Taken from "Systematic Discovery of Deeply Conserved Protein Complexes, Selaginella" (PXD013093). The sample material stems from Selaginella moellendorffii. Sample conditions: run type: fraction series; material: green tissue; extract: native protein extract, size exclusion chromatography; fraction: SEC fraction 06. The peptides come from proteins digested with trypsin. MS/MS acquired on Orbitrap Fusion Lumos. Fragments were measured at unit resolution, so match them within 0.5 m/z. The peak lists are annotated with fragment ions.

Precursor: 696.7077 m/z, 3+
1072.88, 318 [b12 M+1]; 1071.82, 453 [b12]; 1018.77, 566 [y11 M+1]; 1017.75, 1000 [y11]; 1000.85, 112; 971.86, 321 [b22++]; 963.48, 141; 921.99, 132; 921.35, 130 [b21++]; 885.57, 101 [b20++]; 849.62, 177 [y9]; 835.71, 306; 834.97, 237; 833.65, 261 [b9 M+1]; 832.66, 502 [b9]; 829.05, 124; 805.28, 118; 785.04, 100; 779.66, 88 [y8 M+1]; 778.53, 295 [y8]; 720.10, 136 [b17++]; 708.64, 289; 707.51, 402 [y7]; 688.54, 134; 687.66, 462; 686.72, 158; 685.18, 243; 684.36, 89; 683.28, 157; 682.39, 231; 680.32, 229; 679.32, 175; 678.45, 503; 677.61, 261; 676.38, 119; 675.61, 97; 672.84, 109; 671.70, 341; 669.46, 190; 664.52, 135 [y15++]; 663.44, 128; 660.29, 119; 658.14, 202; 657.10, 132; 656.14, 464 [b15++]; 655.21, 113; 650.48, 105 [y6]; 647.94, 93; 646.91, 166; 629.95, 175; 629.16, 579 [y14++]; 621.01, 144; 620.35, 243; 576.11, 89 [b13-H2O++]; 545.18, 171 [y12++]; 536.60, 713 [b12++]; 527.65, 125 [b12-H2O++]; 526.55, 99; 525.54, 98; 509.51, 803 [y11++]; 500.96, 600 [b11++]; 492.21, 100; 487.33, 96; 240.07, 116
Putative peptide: LIGHTAPAAPAAPAAAGETTATK
Match confidence: 99%
Runners-up: none found
Modifications: none
Calculated monoisotopic mass: 2087.1011 Da
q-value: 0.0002
Order not shown by the fragments: L1-A8, P10-A11, P13-A14, E18-T20